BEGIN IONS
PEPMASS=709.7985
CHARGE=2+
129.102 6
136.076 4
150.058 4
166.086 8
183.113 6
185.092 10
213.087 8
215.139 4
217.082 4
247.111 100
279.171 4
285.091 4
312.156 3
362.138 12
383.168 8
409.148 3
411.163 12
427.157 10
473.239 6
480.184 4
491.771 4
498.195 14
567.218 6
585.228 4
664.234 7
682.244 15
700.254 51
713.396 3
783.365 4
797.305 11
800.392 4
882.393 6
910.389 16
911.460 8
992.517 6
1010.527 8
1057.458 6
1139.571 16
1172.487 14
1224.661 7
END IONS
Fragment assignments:
y2+: 247.111
b7+: 700.254
b9+: 910.389
b7-H2O+: 682.244
b5+: 498.195
b11+: 1172.487
y3+: 362.138
b4+: 411.163
b8+: 797.305
int. HSSD: 427.157
int. DP-CO: 185.092
a4+: 383.168
int. DP: 213.087
b10+: 1057.458
b6-H2O+: 567.218
a9+: 882.393
int. DPLF: 473.239
b5-H2O+: 480.184
b6+: 585.228
y1+: 150.058
Interpretation: SGEHSSDPLFDPM (confidence 99%)
Calculated monoisotopic mass: 1417.5820 Da | Intensity explained: 74% | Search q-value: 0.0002

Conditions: Taxon: Caenorhabditis elegans. Sample conditions: strain: syp-4::ha(ie29); gfp::cosa-1(meIs8); genotype: HA-tagged SYP-4, GFP-tagged COSA-1; material: meiotic nuclei from germline; time: young adult (48 hours after L1); medium: peptone-enriched nematode growth medium with E. coli OP50; treatment: bait: anti-HA antibody (SYP-4::HA); extract: anti-HA immunoprecipitation, in-gel digestion. Protease for the digest: chymotrypsin.